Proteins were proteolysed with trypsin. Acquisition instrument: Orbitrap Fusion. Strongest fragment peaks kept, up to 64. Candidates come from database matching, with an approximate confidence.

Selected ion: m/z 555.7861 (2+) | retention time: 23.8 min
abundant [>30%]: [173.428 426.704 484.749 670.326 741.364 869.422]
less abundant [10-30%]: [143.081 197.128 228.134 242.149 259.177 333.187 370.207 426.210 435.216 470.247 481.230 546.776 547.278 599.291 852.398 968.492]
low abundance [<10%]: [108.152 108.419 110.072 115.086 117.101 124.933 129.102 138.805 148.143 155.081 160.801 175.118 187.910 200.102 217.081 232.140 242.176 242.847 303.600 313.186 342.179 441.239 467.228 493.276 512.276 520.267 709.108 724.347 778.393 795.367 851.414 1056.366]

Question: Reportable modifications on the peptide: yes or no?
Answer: No modifications to list.

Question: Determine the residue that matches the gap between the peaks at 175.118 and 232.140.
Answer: The observed gap, 57.022, agrees with the residue mass of glycine (G), 57.021.

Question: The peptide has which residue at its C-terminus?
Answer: Arginine, i.e. R.

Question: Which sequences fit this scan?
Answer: AAVQAAEHTGR
P(correct): 99%
Competing matches: -

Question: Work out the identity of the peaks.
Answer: 110.072 (immonium H); 115.086 (a2); 143.081 (b2); 175.118 (y1); 200.102 (internal-QA); 228.134 (internal-VQ); 232.140 (y2); 242.149 (b3); 333.187 (y3); 370.207 (b4); 426.210 (y8-H2O(2+)); 426.704 (y8-NH3(2+)); 435.216 (y8(2+)); 441.239 (b5); 470.247 (y4); 484.749 (y9(2+)); 512.276 (b6); 520.267 (y10(2+)); 546.776 (p-H2O(2+)); 547.278 (p-NH3(2+)); 599.291 (y5); 670.326 (y6); 724.347 (y7-NH3); 741.364 (y7); 778.393 (b8); 851.414 (y8-H2O); 852.398 (y8-NH3); 869.422 (y8); 968.492 (y9)

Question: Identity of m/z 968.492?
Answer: m/z 968.492: y9, the last 9 residues (VQAAEHTGR), charge 1+.

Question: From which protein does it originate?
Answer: TIGR00268 family protein (CLOSTASPAR_05202, C0D7F5, [Clostridium] asparagiforme), residues 54 to 64.